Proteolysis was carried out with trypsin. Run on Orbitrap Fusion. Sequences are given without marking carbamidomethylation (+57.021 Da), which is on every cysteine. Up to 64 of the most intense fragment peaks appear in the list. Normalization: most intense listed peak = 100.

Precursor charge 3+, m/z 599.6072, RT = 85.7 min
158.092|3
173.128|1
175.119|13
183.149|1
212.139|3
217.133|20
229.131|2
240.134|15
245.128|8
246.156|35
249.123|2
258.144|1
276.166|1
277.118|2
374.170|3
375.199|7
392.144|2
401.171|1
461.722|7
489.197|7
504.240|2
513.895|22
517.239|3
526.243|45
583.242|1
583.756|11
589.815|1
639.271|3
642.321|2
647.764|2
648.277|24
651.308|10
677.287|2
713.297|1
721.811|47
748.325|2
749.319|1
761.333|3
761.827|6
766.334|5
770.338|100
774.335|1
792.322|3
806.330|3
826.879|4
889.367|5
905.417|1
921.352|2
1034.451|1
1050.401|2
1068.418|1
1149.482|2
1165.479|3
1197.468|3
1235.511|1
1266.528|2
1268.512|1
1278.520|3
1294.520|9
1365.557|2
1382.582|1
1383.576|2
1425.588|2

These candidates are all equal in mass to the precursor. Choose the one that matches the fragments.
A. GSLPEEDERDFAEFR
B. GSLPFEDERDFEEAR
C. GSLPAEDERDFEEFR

B fits best. The counts of b and y ions that match are 5 for A, 14 for B and 5 for C.

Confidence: confident, 99%
Matched peaks: 158.09 [y1-17]; 175.12 [y1]; 217.13 [internal-PF-28]; 229.13 [y2-17]; 240.13 [b3-18]; 245.13 [internal-PF]; 246.16 [y2]; 249.12 [internal-FE-28]; 258.14 [b3]; 277.12 [internal-FE]; 374.17 [internal-PFE]; 375.20 [y3]; 392.14 [internal-FED]; 461.72 [y7^2]; 489.20 [internal-PFED]; 504.24 [y4]; 513.90 [y12^3]; 517.24 [y8-18^2]; 526.24 [y8^2]; 583.76 [y9^2]; 639.27 [y10-18^2]; 648.28 [y10^2]; 651.31 [y5]; 713.30 [y11-17^2]; 721.81 [y11^2]; 748.33 [y6-18]; 761.33 [y12-18^2]; 761.83 [y12-17^2]; 766.33 [y6]; 770.34 [y12^2]; 774.34 [internal-PFEDER]; 826.88 [y13^2]; 905.42 [y7-17]; 1034.45 [y8-17]; 1149.48 [y9-17]; 1278.52 [y10-17]; 1425.59 [y11-17]